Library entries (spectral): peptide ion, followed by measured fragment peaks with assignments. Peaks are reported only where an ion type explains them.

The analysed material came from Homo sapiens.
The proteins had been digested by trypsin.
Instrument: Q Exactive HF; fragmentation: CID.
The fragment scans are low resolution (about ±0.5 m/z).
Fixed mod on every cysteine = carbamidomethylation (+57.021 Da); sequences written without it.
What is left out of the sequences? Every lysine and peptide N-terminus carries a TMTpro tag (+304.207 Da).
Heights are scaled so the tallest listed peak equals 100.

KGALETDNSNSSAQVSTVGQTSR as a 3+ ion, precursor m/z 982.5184
548.27 47 y5+
549.19 16 y5+ M+1
554.37 21 b5++
647.29 21 y6+
662.37 60 b7++
719.57 28 b8++
737.55 13 b1+
748.33 23 y7+
763.03 15 b9++
820.13 47 b10++
835.43 100 y8+
836.39 46 y8+ M+1
863.33 18 b11++
907.21 21 b12++
934.50 47 y9+
935.47 35 y9+ M+1
942.70 34 b13++
1006.79 72 b14++
1056.34 67 b15++
1062.56 28 y10+
1099.84 18 b16++
1133.57 21 y11+
1134.58 18 y11+ M+1
1141.32 26 b17-H2O++
1200.12 14 b18++
1220.57 24 y12+
1221.59 21 y12+ M+1
1228.49 13 b19++
1307.64 19 y13+
1308.67 19 y13+ M+1
1323.75 12 b7+
1386.40 22 b22++
1622.74 19 y16+
1623.71 21 y16+ M+1
Est. probability: 0.99

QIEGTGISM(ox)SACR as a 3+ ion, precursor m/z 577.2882
335.16 23 y2+
355.04 79 y6-H2O++
571.44 72 p-H2O+++
640.24 38 y5+
675.41 29 b3+
727.24 100 y6+
728.29 33 y6+ M+1
833.49 20 b5+
890.53 37 b6+
Est. probability: 0.98

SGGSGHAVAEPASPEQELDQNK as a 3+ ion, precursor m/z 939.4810
394.44 36 b6++
429.70 41 b7++
451.33 21 y1+
479.41 46 b8++
514.93 27 b9++
565.37 30 y2+
579.52 71 b10++
650.40 34 b5+
663.54 30 b12++
693.43 46 y3+
706.71 13 b13++
746.56 19 y10++ or b14-H2O++
787.40 20 b6+
808.35 32 y4+
830.63 76 y12++
858.39 16 b7+
884.35 26 b16++
921.72 50 y5+ or y14-H2O++
957.50 18 b8+
1028.53 31 b9+
1050.54 18 y6+
1157.57 100 b10+
1404.75 24 y9+
1491.71 14 y10+
1492.67 16 y10+ M+1
Est. probability: 0.99

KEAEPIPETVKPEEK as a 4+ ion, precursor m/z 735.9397
451.37 13 y1+
534.05 73 b4++
580.35 8 y2+
582.52 20 b5++
639.10 86 b6++
712.68 69 b11+++
720.14 17 y7++
802.61 70 b9++
806.48 59 y4+
807.42 22 y4+ M+1
833.16 100 y9++
938.26 46 y11++
1066.63 10 b4+
1067.62 6 b4+ M+1
1276.80 7 b6+
1277.77 6 b6+ M+1
Est. probability: 0.99